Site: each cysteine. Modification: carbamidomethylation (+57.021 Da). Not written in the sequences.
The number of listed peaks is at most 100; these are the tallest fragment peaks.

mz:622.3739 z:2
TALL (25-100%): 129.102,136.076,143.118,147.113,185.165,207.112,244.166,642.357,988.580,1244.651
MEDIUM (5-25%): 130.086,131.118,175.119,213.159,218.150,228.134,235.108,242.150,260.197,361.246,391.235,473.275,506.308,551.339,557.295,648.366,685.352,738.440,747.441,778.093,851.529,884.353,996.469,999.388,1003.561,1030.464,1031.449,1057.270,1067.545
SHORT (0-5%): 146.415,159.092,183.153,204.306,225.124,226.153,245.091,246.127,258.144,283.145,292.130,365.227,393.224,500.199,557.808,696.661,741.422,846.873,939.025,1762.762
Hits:
#1 AALHLYTITLK, very strong, 99%
Modified residues: none | Molecular formula: C59H98N14O15 | Mass error: -0.3 ppm | Explained intensity: 38% | Protein's organism: Nematostella vectensis
Ion assignments:
mz,ion
129.102,y1-H2O
130.086,y1-NH3
136.076,immonium Y
147.113,y1
260.197,y2
361.246,y3
365.227,a4
393.224,b4
506.308,b5
551.339,y9²⁺
738.440,y6
851.529,y7
988.580,y8

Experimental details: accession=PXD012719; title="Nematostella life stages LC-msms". The sample analysed here came from Nematostella vectensis. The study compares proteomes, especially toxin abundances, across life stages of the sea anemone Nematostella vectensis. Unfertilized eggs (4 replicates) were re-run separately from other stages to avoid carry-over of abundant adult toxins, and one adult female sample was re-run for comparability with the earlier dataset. Peptides were generated by digestion with trypsin. Acquisition instrument: Q Exactive. Fragment peaks have been charge-reduced to 1+ wherever their charge could be determined.